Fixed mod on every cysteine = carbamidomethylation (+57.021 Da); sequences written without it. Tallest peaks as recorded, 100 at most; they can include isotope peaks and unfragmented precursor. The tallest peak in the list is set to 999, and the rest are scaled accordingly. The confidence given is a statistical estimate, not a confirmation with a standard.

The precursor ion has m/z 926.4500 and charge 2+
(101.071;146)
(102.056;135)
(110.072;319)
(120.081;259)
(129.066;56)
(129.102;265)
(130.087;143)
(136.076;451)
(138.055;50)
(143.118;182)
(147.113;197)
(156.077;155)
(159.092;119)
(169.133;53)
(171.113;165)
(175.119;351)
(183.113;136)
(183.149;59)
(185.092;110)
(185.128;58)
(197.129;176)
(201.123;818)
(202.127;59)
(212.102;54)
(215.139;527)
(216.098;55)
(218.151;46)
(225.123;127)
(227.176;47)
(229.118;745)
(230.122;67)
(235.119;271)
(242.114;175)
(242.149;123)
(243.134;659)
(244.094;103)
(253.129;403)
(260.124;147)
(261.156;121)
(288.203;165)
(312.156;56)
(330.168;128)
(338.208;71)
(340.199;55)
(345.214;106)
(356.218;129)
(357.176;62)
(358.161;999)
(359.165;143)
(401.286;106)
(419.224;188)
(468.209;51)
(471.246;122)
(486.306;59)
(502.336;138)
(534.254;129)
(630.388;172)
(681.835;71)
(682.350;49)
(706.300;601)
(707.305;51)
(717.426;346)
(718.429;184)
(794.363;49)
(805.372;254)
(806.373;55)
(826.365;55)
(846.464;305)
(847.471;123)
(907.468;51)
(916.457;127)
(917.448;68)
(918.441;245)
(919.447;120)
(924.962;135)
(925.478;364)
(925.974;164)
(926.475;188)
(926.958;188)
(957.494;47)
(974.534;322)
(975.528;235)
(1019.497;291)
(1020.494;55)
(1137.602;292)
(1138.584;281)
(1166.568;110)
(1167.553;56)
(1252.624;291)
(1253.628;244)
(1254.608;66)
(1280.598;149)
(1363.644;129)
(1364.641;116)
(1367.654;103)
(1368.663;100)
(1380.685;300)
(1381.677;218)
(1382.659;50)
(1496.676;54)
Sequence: DLEIQDYQESGATLIR selected as M+1 (65%) or DLEIQ[Deamidated]DYQESGATLIR (25%)
A deamidated peptide is hard to tell from a heavier isotope of the unmodified one.
Species: Homo sapiens | Precursor neutral mass: 1850.885 Da (M+1 peak)
Peak annotations (top candidate): 101.071 = immonium Q, 102.056 = immonium E, 136.076 = immonium Y, 175.119 = y1, 201.123 = a2, 202.127 = a2 M+1, 216.098 = int(SGA), 229.118 = b2, 230.122 = b2 M+1, 288.203 = y2, 330.168 = a3, 357.176 = int(IQD), 358.161 = b3, 359.165 = b3 M+1, 401.286 = y3, 471.246 = b4, 502.336 = y4, 630.388 = y6, 681.835 = y12-H2O 2+, 717.426 = y7, 718.429 = y7 M+1, 846.464 = y8, 847.471 = y8 M+1, 917.448 = precursor-NH3 2+, 957.494 = y9-NH3, 974.534 = y9, 1137.602 = y10, 1252.624 = y11, 1253.628 = y11 M+1, 1363.644 = y12-NH3, 1364.641 = y12-NH3 M+1, 1380.685 = y12
Another precursor seems to contribute: ELLESNFTLVGDDGTNK, 2+, precursor 926.45. Ions: 147.113 = y1, 243.134 = b2, 261.156 = y2, 356.218 = b3, 419.224 = y4, 534.254 = y5, 706.300 = y7, 805.372 = y8, 1019.497 = y10, 1166.568 = y11, 1367.654 = y13

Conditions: The origin of the sample is Homo sapiens. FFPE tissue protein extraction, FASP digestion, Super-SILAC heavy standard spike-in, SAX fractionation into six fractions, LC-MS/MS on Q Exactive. Sample conditions: material: prostate tissue, formalin-fixed paraffin-embedded; method: Super-SILAC spike-in standard, SAX fractionation, Q Exactive; extract: whole cell protein extract, FASP digest. Digestion: trypsin. The experiment used HCD for fragmentation.